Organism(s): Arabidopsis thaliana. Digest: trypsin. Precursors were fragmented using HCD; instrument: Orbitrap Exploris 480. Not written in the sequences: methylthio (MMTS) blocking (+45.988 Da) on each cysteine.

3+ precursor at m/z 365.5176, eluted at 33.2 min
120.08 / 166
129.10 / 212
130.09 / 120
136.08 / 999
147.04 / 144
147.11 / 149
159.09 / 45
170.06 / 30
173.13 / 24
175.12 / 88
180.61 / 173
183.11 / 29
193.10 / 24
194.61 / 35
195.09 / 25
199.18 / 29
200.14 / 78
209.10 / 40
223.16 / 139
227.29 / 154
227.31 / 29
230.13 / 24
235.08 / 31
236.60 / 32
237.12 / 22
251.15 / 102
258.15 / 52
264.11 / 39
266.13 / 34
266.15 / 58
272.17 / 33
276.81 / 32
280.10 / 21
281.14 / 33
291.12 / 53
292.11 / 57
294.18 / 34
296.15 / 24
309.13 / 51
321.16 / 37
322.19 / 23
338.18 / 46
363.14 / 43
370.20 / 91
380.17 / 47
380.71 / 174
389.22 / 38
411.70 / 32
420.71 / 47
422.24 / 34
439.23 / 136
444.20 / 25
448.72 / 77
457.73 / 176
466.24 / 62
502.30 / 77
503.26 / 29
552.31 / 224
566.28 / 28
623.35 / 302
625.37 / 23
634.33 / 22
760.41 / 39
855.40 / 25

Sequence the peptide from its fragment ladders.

The precursor at m/z 365.5176 with charge 3+ has a neutral mass of 1093.531 Da.

In the y series, reading runs from the C-terminus and begins at water plus a proton (19.018):
y1 175.12: +156.10 = R
y2 338.18: +163.06 = Y
y3 439.23: +101.05 = T
y4 552.31: +113.08 = L/I
y5 623.35: +71.04 = A
y6 760.41: +137.06 = H
Subtracting the last y ion from MH+: 334.13 = a stretch of undetermined residues

These steps get as far as <334.13>HALTYR, leaving the gaps open. L stands for leucine or isoleucine, which have the same mass.

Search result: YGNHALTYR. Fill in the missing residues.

The gap of 334.13 is YGN, calculated 334.128.
The whole peptide comes to 1093.530 Da, against 1093.531 measured.

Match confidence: 99%
Identified fragments: {"imm(Y)": 136.08, "y5": 623.35, "y4": 552.31, "y8-NH3 2+": 457.73, "y6 2+": 380.71, "y3": 439.23, "y1": 175.12, "y8 2+": 466.24, "int. GNH": 309.13, "int. GNHA": 380.17, "y2": 338.18, "int. HA": 209.10, "y6": 760.41, "y2-NH3": 321.16, "b4 2+": 236.60, "a2": 193.10, "int. HAL": 322.19}